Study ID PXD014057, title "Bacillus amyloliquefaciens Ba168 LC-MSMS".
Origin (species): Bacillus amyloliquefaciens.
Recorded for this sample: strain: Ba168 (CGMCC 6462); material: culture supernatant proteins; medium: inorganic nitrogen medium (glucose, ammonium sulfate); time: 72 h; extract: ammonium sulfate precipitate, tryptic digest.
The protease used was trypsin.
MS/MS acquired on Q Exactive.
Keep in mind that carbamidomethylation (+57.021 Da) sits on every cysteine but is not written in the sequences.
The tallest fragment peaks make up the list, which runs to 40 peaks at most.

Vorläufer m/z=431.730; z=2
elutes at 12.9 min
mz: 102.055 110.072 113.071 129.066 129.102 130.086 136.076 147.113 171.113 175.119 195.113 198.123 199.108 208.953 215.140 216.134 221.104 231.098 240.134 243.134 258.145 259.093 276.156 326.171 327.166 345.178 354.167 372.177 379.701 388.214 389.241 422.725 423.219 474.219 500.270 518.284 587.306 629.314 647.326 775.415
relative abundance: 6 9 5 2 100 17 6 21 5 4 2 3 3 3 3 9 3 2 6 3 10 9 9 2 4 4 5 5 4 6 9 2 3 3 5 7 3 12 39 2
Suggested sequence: SKEELEK (prob. 0.99)
Modified residues: none
Molecular formula: C36H63N9O15
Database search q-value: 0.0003
Order taken from the database: none
Annotation:
129.102	y1-H2O+
647.326	y5+
147.113	y1+
130.086	y1-NH3+
629.314	y5-H2O+
258.145	y2-H2O+
259.093	internal-EE
276.156	y2+
216.134	b2+
389.241	y3+
518.284	y4+
388.214	y6++
102.055	imm. E
500.270	y4-H2O+
354.167	internal-EEL-H2O
372.177	internal-EEL
379.701	y6-NH3++
345.178	b3+
327.166	b3-H2O+
243.134	internal-EL
198.123	b2-H2O+
199.108	b2-NH3+
423.219	p-NH3++
587.306	b5+
474.219	b4+
215.140	internal-EL-CO
231.098	internal-EE-CO
775.415	y6+
422.725	p-H2O++